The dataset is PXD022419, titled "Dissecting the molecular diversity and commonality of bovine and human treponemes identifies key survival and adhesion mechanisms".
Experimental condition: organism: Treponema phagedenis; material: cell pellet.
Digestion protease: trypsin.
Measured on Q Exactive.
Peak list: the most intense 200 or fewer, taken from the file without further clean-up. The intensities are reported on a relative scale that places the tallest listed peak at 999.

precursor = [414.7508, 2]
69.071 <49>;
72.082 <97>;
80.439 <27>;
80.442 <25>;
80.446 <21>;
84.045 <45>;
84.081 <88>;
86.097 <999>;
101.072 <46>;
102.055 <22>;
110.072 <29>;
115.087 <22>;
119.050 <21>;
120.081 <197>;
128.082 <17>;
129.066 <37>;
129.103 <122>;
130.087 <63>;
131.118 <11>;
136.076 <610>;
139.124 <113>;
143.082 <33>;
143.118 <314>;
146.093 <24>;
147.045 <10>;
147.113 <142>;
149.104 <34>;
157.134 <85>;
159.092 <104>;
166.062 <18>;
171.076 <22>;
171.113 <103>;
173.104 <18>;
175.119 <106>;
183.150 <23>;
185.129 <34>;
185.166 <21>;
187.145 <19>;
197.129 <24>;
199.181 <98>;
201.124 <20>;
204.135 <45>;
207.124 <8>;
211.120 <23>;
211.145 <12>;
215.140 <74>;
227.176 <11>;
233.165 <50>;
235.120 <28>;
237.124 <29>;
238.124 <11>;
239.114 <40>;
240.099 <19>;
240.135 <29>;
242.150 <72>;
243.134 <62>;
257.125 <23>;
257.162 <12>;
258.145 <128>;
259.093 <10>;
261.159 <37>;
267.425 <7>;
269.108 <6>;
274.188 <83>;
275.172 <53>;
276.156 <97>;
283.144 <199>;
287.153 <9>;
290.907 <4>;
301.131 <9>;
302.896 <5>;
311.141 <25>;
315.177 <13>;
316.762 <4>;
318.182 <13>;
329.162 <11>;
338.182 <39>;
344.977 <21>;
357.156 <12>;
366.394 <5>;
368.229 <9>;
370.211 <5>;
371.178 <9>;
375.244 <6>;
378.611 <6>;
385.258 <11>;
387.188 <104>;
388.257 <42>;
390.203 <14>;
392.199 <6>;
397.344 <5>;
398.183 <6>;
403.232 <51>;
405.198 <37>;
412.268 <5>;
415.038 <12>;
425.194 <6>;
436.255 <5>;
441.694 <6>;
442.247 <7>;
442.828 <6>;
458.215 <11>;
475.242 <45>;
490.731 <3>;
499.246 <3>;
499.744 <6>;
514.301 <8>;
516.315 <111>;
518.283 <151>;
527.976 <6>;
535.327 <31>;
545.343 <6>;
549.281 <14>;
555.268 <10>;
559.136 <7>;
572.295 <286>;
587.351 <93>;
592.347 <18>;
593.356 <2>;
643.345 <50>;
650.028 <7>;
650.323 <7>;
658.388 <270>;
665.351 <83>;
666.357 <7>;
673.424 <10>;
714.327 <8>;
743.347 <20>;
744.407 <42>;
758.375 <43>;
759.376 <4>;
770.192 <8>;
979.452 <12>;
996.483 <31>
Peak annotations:
- y1 +K, 147.113
- y2 +Q, 275.172
- y3 +Q, 403.232
- y4 +L, 516.315
- y5 +A, 587.351
- b2 +LQ, 242.150
- y1-H2O, 129.103
- y1-NH3, 130.087
- y2-H2O, 257.162
- y2-NH3, 258.145
- LQQ internal, 370.211
- Q-NH3 immonium, 84.045
- K-NH3 immonium, 84.081
- L/I immonium, 86.097
- Q immonium, 101.072
Best match: LQALQQK (prob. 0.40) or GIAAIEVR (prob. 0.40)
More than one peptide fits the precursor and some of the fragments.